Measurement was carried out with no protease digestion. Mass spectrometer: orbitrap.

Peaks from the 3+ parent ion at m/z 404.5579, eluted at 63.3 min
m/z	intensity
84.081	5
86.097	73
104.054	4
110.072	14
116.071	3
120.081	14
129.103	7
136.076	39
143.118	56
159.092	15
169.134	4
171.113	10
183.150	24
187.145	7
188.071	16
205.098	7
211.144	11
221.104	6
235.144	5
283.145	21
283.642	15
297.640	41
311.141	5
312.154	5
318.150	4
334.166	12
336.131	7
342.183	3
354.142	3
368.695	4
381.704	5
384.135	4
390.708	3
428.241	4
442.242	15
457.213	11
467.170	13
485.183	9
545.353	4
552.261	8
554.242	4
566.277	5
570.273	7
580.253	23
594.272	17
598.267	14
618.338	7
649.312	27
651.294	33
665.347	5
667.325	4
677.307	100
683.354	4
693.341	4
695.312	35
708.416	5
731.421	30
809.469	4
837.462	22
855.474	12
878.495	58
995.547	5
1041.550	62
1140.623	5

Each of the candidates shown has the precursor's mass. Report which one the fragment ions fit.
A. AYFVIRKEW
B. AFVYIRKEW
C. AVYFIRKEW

Candidate C: AVYFIRKEW.

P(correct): 0.99
Assigned peaks: 86.10 is immonium L/I; 1041.55 is y(7); 878.50 is y(6); 143.12 is a(2); 136.08 is immonium Y; 731.42 is y(5); 159.09 is immonium W; 120.08 is immonium F; 171.11 is b(2); 205.10 is y(1); 618.34 is y(4); 1140.62 is y(8); 84.08 is immonium K-NH3; 545.35 is internal-FIRK